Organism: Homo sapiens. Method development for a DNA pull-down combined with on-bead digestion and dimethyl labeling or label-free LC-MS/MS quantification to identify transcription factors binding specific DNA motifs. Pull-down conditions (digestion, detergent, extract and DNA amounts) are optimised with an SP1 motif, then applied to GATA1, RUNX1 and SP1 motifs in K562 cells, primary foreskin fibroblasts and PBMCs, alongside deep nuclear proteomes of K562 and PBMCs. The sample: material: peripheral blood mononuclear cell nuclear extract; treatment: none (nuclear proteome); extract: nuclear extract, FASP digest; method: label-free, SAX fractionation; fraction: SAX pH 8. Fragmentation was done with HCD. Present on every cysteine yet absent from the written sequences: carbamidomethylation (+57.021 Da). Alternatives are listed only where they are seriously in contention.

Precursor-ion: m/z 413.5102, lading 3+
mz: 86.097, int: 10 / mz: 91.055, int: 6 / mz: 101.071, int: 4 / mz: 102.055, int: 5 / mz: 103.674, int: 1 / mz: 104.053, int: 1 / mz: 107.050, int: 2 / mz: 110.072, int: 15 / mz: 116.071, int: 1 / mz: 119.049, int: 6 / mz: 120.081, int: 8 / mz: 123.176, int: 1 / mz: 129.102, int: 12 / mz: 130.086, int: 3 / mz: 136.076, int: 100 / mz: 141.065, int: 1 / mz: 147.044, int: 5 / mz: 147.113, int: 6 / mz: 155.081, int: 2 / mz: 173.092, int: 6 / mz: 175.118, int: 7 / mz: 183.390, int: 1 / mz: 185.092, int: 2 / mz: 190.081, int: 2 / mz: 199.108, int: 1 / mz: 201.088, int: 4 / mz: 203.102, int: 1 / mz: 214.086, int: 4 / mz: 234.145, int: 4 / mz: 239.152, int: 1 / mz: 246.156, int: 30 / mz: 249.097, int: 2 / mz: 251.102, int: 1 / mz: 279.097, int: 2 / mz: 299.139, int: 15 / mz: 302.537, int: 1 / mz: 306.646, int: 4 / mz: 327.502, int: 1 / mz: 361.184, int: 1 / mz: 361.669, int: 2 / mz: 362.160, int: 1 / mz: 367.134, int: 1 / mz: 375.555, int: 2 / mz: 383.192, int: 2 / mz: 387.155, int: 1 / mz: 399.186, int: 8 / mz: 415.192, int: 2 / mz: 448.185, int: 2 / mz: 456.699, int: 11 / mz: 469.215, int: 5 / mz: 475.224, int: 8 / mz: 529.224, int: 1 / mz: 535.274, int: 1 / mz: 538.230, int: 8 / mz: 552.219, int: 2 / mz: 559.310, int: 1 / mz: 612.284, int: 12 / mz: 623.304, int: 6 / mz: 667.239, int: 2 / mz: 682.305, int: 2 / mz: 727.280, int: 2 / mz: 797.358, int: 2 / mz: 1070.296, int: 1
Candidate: YYDGQHNDAR (firm)
Molecular formula: C52H71N17O19 | Protein: Glycerol-3-phosphate dehydrogenase, mitochondrial (GPD2, P43304) | Residues: 218-227 | Observed mass: 1237.509 Da
Interpreted peaks:
mz: 86.097, int: 10 <?> / mz: 91.055, int: 6 <?> / mz: 101.071, int: 4 <immonium Q> / mz: 102.055, int: 5 <?> / mz: 103.674, int: 1 <?> / mz: 104.053, int: 1 <?> / mz: 107.050, int: 2 <?> / mz: 110.072, int: 15 <immonium H> / mz: 116.071, int: 1 <?> / mz: 119.049, int: 6 <?> / mz: 120.081, int: 8 <?> / mz: 123.176, int: 1 <?> / mz: 129.102, int: 12 <?> / mz: 130.086, int: 3 <?> / mz: 136.076, int: 100 <immonium Y> / mz: 141.065, int: 1 <?> / mz: 147.044, int: 5 <?> / mz: 147.113, int: 6 <?> / mz: 155.081, int: 2 <?> / mz: 173.092, int: 6 <?> / mz: 175.118, int: 7 <y1> / mz: 183.390, int: 1 <?> / mz: 185.092, int: 2 <?> / mz: 190.081, int: 2 <?> / mz: 199.108, int: 1 <?> / mz: 201.088, int: 4 <?> / mz: 203.102, int: 1 <?> / mz: 214.086, int: 4 <?> / mz: 234.145, int: 4 <?> / mz: 239.152, int: 1 <?> / mz: 246.156, int: 30 <y2> / mz: 249.097, int: 2 <?> / mz: 251.102, int: 1 <YD-CO internal> / mz: 279.097, int: 2 <YD internal> / mz: 299.139, int: 15 <a2> / mz: 302.537, int: 1 <?> / mz: 306.646, int: 4 <y5(2+)> / mz: 327.502, int: 1 <?> / mz: 361.184, int: 1 <y3> / mz: 361.669, int: 2 <y6-H2O(2+)> / mz: 362.160, int: 1 <y6-NH3(2+)> / mz: 367.134, int: 1 <HND internal> / mz: 375.555, int: 2 <?> / mz: 383.192, int: 2 <?> / mz: 387.155, int: 1 <?> / mz: 399.186, int: 8 <y7(2+)> / mz: 415.192, int: 2 <?> / mz: 448.185, int: 2 <y8-NH3(2+)> / mz: 456.699, int: 11 <y8(2+)> / mz: 469.215, int: 5 <?> / mz: 475.224, int: 8 <y4> / mz: 529.224, int: 1 <y9-H2O(2+)> / mz: 535.274, int: 1 <?> / mz: 538.230, int: 8 <y9(2+)> / mz: 552.219, int: 2 <?> / mz: 559.310, int: 1 <?> / mz: 612.284, int: 12 <y5> / mz: 623.304, int: 6 <?> / mz: 667.239, int: 2 <?> / mz: 682.305, int: 2 <?> / mz: 727.280, int: 2 <?> / mz: 797.358, int: 2 <y7> / mz: 1070.296, int: 1 <?>